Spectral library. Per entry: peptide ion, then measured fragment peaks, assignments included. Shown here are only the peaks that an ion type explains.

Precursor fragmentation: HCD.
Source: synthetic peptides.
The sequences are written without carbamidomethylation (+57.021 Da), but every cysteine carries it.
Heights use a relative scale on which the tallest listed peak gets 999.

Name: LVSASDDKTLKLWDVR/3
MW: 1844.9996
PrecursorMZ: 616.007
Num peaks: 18
175.118 135 y1
185.165 767 a2
187.108 111 int(VS)
197.128 116 int(TL-H2O)
213.159 271 b2
215.139 99 int(TL)
274.187 654 y2
575.295 82 y4
579.852 79 y9++
637.363 78 y10++
688.384 119 y5
738.394 146 y12++
773.920 131 y13++
808.431 86 y14-H2O++
817.432 999 y14++
866.961 87 y15++
867.459 104 y15++ 13C
1030.603 138 y8
Certainty: 0.99

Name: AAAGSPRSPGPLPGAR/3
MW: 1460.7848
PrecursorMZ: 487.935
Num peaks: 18
115.087 209 a2
143.082 247 b2
175.119 57 y1
200.618 42 y4++
214.119 67 b3
383.201 43 y4-NH3
400.230 230 y4
544.305 29 y11-NH3++
552.817 279 y11++
596.333 119 y12++
610.366 35 y6
615.837 58 y13-H2O++
624.843 582 y13++
651.357 68 y14-H2O++
660.362 999 y14++
695.881 122 y15++
764.441 41 y8
851.475 32 y9
Certainty: 0.99

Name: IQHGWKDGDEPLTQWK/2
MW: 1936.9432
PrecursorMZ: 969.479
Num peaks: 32
110.071 889 imm(H)
129.102 390 y1-H2O
130.087 175 y1-NH3
147.113 250 y1
159.092 604 imm(W)
183.149 231 int(PL-CO)
195.088 569 int(HG)
211.144 178 int(PL)
230.114 303 int(TQ)
242.150 173 b2
294.180 190 int(PLT-H2O)
312.191 135 int(PLT)
315.181 139 y2-H2O
316.166 228 y2-NH3
333.192 999 y2
361.199 212 b3-H2O
379.208 522 b3
381.165 323 int(HGW)
436.229 322 b4
440.249 224 int(PLTQ)
443.241 304 y3-H2O
444.224 466 y3-NH3
461.252 157 y3
562.297 388 y4
594.315 143 a5
622.309 238 b5
772.434 512 y6
901.484 135 y7
1037.474 130 b9
1073.531 163 y9
1166.527 200 b10
1188.554 142 y10
Certainty: 0.99